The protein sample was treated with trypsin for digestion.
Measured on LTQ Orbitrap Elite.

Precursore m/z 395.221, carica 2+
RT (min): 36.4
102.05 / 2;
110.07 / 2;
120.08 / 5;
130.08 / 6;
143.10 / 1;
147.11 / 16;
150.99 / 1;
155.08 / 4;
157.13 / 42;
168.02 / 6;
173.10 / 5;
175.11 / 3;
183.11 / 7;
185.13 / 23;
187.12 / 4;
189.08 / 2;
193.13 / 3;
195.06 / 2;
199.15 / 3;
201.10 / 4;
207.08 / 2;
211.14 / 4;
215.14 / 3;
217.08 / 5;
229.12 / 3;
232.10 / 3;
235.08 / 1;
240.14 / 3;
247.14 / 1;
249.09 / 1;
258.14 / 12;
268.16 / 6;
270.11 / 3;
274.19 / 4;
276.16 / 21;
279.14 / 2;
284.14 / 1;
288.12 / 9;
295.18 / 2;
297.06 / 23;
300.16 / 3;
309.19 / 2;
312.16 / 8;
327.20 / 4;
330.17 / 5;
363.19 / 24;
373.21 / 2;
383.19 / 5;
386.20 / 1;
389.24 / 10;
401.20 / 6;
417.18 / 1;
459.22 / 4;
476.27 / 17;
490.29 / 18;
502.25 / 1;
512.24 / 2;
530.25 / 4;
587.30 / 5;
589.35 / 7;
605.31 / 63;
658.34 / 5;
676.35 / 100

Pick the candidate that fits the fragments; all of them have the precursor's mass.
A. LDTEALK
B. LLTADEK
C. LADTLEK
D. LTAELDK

Choose C, LADTLEK.

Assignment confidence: 99%
Fragment assignments: {"102.05": "imm(E)", "157.13": "a2", "185.13": "b2", "215.14": "internal-TL", "217.08": "internal-DT", "258.14": "y2-H2O", "270.11": "internal-ADT-H2O", "276.16": "y2", "288.12": "internal-ADT", "300.16": "b3", "330.17": "y6-NH3^2", "373.21": "a4", "383.19": "b4-H2O", "389.24": "y3", "401.20": "b4", "490.29": "y4", "587.30": "y5-H2O", "605.31": "y5", "658.34": "y6-H2O", "676.35": "y6"}